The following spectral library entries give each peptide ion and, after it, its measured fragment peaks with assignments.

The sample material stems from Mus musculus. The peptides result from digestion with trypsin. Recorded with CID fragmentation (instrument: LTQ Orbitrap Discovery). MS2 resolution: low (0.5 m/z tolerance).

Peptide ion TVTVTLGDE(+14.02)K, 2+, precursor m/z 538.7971
173.15	67	a(2)+
200.79	105	?
220.84	24	?
281.19	529	?
282.08	256	?
283.13	623	?
289.99	28	y(2)+
298.46	73	?
299.12	22	?
300.38	73	?
302.43	27	?
355.55	21	?
382.99	65	?
403.27	27	?
405.47	51	?
417.25	34	?
436.33	26	?
438.36	24	?
441.60	26	?
448.45	20	?
449.34	22	?
450.44	24	?
462.20	127	y(4)+
464.07	24	?
466.00	27	?
467.11	30	?
478.41	21	?
484.25	64	b(5)-H2O+
485.20	64	?
487.44	52	?
493.01	37	?
497.70	32	?
498.89	24	?
500.50	24	?
502.32	95	b(5)+
503.13	211	?
504.15	165	?
504.96	999	?
506.83	31	?
508.16	36	?
509.76	27	?
573.43	21	?
575.34	42	y(5)+
607.21	29	?
608.29	24	?
615.43	37	b(6)+
622.36	26	?
641.49	24	?
654.25	83	b(7)-H2O+
656.71	25	?
661.29	27	?
672.33	51	b(7)+
676.29	210	y(6)+
679.89	44	?
683.77	22	?
685.42	21	?
695.60	25	?
751.12	21	?
775.42	41	y(7)+
787.00	53	?
876.39	504	y(8)+
877.03	25	?
912.53	22	b(9)-H2O+
930.24	22	?
Confidence in the match: very likely

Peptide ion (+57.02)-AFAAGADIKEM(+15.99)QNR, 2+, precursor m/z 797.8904
276.05	41	b(2)+
347.02	67	b(3)+
348.11	20	?
418.16	15	?
430.09	22	?
458.07	16	?
500.42	36	?
529.30	31	?
546.23	25	?
564.27	29	y(4)+
589.39	32	y(10)++
592.78	15	?
620.02	20	?
625.17	31	?
628.44	72	?
629.40	30	?
660.30	57	y(12)++
661.12	100	b(7)+
662.30	18	b(7)+ 13C
674.06	16	?
676.26	19	?
689.26	60	?
693.27	66	y(5)+
723.28	20	?
724.03	26	?
733.90	34	y(13)++
734.60	17	?
752.22	31	?
756.04	21	?
757.25	137	b(8)-NH3+
758.32	29	b(8)-NH3+ 13C
761.33	21	?
765.31	131	?
766.11	999	?
767.28	41	?
769.18	33	?
821.28	83	y(6)+
822.66	23	?
870.58	26	?
871.61	18	?
896.41	20	?
908.39	18	?
934.41	152	y(7)+
935.43	30	y(7)+ 13C
962.54	19	?
985.74	24	?
1031.36	34	?
1032.25	21	?
1043.24	17	?
1049.43	92	y(8)+
1050.27	41	y(8)+ 13C
1079.54	21	?
1113.43	25	?
1114.45	16	?
1120.32	37	y(9)+
1177.41	162	y(10)+
1178.41	35	?
1221.81	20	?
1248.58	85	y(11)+
1249.65	22	y(11)+ 13C
1255.64	18	?
1319.66	58	y(12)+
1320.68	35	y(12)+ 13C
1409.45	17	?
Confidence in the match: very likely

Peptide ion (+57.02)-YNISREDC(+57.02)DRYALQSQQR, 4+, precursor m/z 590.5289
193.14	73	a(1)+
248.15	31	?
290.08	42	?
312.21	24	?
314.82	43	?
335.08	97	b(2)+
431.39	61	?
448.03	50	?
459.52	31	?
468.14	33	?
518.31	274	y(4)+
519.33	65	y(4)+ 13C
528.65	49	?
530.26	27	?
534.38	40	?
551.75	29	?
554.12	25	?
555.01	57	?
557.29	24	?
559.23	28	?
562.35	27	?
563.42	35	?
609.28	37	?
614.76	48	?
626.47	29	?
628.83	25	?
632.26	114	?
633.01	26	y(10)++
633.94	38	?
638.20	559	y(15)+++
639.26	29	?
646.26	123	y(5)+
660.13	25	?
664.15	43	?
669.93	266	?
670.59	34	?
675.88	999	y(16)+++
676.74	48	?
694.42	24	?
696.23	37	?
697.04	33	?
702.47	98	?
703.72	24	?
708.13	146	?
711.47	54	?
713.11	51	?
713.95	418	y(17)+++
717.56	68	?
754.48	35	?
761.54	24	?
770.06	67	?
776.82	41	?
778.60	85	?
792.46	58	?
797.97	39	?
800.87	135	b(12)++
801.48	96	?
806.40	42	?
826.46	62	?
835.09	132	y(13)++
849.12	100	?
857.43	168	b(13)++
858.08	58	?
921.62	43	?
Confidence in the match: very likely

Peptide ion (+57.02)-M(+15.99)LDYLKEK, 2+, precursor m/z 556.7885
226.08	31	?
240.12	20	?
258.25	31	?
276.41	20	?
290.10	83	a(2)+
318.06	29	b(2)+
342.11	29	?
352.07	26	?
369.30	27	?
388.25	18	?
394.36	19	?
398.71	17	?
404.57	24	?
416.16	31	?
433.19	69	b(3)+
460.01	23	?
460.94	23	?
473.72	30	?
480.12	22	?
483.63	21	?
486.90	66	?
487.98	47	?
502.32	65	?
510.67	24	?
512.17	24	?
515.93	53	?
516.94	31	?
519.82	39	?
524.81	999	?
526.89	23	?
591.75	20	?
596.18	70	b(4)+
603.28	28	?
631.05	24	?
641.47	53	?
662.24	25	y(5)-H2O+
663.57	23	?
665.62	18	?
671.07	42	?
672.24	27	?
677.62	22	?
680.25	112	y(5)+
681.09	24	y(5)+ 13C
682.38	22	?
689.22	18	?
709.40	35	b(5)+
715.60	23	?
719.58	19	?
726.35	108	?
727.47	32	?
733.12	24	?
755.20	25	?
764.97	17	?
777.41	20	y(6)-H2O+
795.33	300	y(6)+
837.41	22	b(6)+
839.94	39	?
884.37	24	?
902.27	21	?
908.39	31	y(7)+
918.39	33	?
946.41	124	?
966.42	40	b(7)+
984.37	25	?
Confidence in the match: very likely